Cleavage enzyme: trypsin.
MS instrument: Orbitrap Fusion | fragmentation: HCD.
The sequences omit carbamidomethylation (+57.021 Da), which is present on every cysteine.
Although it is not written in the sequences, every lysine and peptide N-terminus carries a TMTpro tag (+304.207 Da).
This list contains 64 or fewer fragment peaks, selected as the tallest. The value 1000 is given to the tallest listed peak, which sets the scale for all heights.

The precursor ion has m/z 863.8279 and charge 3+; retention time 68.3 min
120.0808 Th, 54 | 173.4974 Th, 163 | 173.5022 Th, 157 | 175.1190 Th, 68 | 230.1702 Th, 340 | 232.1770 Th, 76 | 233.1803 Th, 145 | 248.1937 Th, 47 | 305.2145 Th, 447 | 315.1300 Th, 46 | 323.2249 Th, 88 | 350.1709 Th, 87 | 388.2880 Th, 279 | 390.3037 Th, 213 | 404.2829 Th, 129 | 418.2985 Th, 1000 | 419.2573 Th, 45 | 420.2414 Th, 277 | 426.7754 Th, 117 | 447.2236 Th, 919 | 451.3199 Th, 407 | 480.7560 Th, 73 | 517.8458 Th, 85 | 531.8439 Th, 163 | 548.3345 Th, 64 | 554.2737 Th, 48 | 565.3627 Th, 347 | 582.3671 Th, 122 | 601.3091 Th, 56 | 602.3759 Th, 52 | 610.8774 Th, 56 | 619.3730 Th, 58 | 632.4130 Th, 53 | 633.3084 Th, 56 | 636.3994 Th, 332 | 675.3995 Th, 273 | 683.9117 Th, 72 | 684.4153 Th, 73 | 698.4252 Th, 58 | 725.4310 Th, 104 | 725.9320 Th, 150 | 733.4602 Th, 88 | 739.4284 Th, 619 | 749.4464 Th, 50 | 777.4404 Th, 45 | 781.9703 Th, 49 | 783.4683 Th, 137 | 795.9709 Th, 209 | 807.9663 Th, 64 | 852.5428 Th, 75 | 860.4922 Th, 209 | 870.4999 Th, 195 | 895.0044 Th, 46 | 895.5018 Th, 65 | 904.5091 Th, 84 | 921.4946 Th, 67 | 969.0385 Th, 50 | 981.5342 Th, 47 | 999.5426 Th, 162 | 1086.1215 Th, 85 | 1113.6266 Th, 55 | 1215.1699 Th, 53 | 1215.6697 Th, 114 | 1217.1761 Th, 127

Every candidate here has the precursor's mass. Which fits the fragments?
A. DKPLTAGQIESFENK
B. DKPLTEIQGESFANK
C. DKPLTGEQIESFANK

Best fit: C
For the b and y ions, the match counts are 7 for A, 13 for B and 16 for C.

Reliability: very strong, 99%
Fragment matches: 739.4284 b8++, 305.2145 tag ion, 451.3199 y1, 565.3627 y2, 636.3994 y3, 420.2414 b1, 675.3995 b7++, 795.9709 b9++, 860.4922 b10++, 870.4999 y5, 531.8439 b4++, 999.5426 y6, 783.4683 y4, 582.3671 b5++, 426.7754 b2++, 852.5428 b2, 895.5018 b11-NH3++, 548.3345 y2-NH3, 619.3730 y3-NH3, 610.8774 b6++, 120.0808 imm F, 981.5342 y6-H2O, 895.0044 b11-H2O++, 315.1300 internal-GEQ